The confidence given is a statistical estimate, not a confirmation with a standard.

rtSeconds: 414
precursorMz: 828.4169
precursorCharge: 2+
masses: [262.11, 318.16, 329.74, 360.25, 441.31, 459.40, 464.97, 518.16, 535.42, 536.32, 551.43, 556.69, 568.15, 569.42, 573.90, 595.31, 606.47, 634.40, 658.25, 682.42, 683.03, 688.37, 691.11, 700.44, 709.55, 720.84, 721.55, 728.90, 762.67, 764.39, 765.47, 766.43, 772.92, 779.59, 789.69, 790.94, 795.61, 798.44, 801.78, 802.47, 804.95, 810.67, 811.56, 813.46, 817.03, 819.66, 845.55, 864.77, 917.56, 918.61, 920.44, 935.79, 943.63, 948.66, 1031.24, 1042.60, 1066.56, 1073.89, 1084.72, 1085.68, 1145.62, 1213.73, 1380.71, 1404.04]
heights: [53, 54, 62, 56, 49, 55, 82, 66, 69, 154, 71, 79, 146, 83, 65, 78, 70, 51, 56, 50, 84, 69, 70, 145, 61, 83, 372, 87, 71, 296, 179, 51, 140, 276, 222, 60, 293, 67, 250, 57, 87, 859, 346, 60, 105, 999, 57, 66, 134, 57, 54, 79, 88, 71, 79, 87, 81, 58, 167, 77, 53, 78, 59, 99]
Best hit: EANKEHLLGSTAEEK [strong]
Mods: none
Mass error: +1.8 ppm
Backbone bonds with an ion: 6 of 14
Protein: Eukaryotic translation elongation factor 1 epsilon 1 (Eef1e1, A0A8I6A4G8)
Precursor neutral mass: 1654.819 Da
Stretches of unproven order: A2-K4, G9-E13, E14-K15
Explained peaks:
| m/z | ion |
|---|---|
| 709.55 | b6 |
| 721.55 | y7 |
| 764.39 | y14^2 |
| 819.66 | precursor-H2O^2 |
| 917.56 | b8-H2O |
| 935.79 | b8 |
| 1066.56 | y10-H2O |
| 1084.72 | y10 |
| 1085.68 | y10 iso1 |
| 1213.73 | y11 |
| 1380.71 | b13 |

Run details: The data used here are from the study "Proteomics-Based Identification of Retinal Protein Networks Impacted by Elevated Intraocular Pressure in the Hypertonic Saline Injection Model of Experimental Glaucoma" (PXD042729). The origin of the sample is Rattus norvegicus. Experimental condition: strain: Brown Norway; material: retina. The enzyme used for digestion was trypsin. Instrument for these spectra: LTQ Orbitrap Velos. Expect fragment mass errors of up to 0.5 m/z.